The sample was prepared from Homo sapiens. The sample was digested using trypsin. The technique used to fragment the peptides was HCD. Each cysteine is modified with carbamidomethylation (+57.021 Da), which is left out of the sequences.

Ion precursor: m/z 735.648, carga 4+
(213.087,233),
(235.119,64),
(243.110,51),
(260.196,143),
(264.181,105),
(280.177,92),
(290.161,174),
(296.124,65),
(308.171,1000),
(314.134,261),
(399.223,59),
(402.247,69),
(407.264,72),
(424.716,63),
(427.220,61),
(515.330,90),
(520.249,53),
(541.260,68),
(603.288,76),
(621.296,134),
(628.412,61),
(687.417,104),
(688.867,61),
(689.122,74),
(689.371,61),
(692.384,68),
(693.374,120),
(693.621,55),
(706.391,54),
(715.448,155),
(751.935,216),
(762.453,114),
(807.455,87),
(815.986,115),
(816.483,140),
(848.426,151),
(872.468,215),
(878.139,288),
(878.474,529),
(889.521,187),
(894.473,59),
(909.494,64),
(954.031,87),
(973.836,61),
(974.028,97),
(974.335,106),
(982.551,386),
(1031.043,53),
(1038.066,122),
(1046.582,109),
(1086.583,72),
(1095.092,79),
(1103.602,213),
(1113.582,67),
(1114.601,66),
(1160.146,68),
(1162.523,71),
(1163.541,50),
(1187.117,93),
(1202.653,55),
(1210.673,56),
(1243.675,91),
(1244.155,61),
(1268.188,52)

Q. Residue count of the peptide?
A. 25 amino acid residues.

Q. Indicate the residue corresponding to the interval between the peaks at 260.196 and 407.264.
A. Delta = 147.068; match: phenylalanine (F) (residue mass 147.068).

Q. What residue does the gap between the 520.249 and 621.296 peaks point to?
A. The gap equals 101.047 and corresponds to threonine (T), which has a residue mass of 101.048.

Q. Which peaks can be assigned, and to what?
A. 260.196 is y2 +LK; 407.264 is y3 +F; 762.453 is y6 +LQN; 687.417 is y11++; 751.935 is y12++ +E; 815.986 is y13++ +K; 889.521 is y14++ +F; 954.031 is y15++ +E; 982.551 is y16++ +G; 1046.582 is y17++ +Q; 1103.602 is y18++ +N; 1160.146 is y19++ +L; 1210.673 is y20++ +T; 807.455 is y20+++; 1268.188 is y21++ +D; 878.139 is y22+++ +P; 308.171 is b3 +LGH; 520.249 is b5 +PD; 621.296 is b6 +T; 848.426 is b8 +LN; 424.716 is b8++; 974.028 is y16-NH3++; 1038.066 is y17-NH3++; 1095.092 is y18-NH3++; 290.161 is b3-H2O; 603.288 is b6-H2O; 280.177 is a3; 213.087 is internal-PD; 235.119 is internal-HP; 243.110 is internal-NQ; 296.124 is internal-PDT-H2O; 314.134 is internal-PDT; 427.220 is internal-PDTL; 541.260 is internal-PDTLN; 816.483 is y13++ isotope; 878.474 is y22+++ isotope

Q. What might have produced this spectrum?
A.
1. LGHPDTLNQGEFKELVRKDLQNFLK, almost certain